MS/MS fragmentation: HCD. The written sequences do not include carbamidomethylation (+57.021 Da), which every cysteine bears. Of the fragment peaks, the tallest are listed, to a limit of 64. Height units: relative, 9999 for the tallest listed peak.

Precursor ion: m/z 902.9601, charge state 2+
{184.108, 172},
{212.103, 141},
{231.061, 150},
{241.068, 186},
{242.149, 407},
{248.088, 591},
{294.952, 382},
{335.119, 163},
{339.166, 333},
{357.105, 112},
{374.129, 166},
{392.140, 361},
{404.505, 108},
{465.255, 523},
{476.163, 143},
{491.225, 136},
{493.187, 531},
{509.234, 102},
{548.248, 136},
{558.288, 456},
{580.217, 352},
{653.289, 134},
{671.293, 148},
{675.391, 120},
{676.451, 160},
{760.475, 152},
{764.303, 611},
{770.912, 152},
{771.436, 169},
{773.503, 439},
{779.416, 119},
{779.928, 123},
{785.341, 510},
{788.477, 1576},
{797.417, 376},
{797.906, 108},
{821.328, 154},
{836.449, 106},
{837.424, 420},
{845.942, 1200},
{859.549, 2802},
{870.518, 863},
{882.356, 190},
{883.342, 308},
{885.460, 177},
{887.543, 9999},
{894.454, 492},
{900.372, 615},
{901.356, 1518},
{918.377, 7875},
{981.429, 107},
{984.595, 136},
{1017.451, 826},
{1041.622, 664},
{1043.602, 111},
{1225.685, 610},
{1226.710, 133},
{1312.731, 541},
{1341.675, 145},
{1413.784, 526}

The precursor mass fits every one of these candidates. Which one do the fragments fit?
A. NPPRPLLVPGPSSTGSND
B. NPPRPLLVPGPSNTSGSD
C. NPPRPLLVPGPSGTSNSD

NPPRPLLVPGPSSTGSND, candidate A. Count the b and y ions that match: 22 for A, 16 for B and 17 for C.

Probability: 0.99
Annotation: a_2+ (184.108), b_2+ (212.103), y_2-NH3+ (231.061), y_2+ (248.088), y_3+ (335.119), PGPS internal (339.166), y_4-H2O+ (374.129), y_4+ (392.140), b_4+ (465.255), y_5-NH3+ (476.163), y_5+ (493.187), y_6+ (580.217), b_6+ (675.391), PRPLLV internal (676.451), a_7+ (760.475), y_8+ (764.303), b_16-NH3++ (770.912), b_16++ (779.416), b_7+ (788.477), y_16++ (797.417), y_9+ (821.328), b_17++ (836.449), y_17-NH3++ (837.424), y_17++ (845.942), a_8+ (859.549), b_8-NH3+ (870.518), b_8+ (887.543), parent-NH3++ (894.454), y_10-H2O+ (900.372), y_10-NH3+ (901.356), y_10+ (918.377), b_9+ (984.595), y_11+ (1017.451), b_10+ (1041.622), b_13+ (1312.731), b_14+ (1413.784)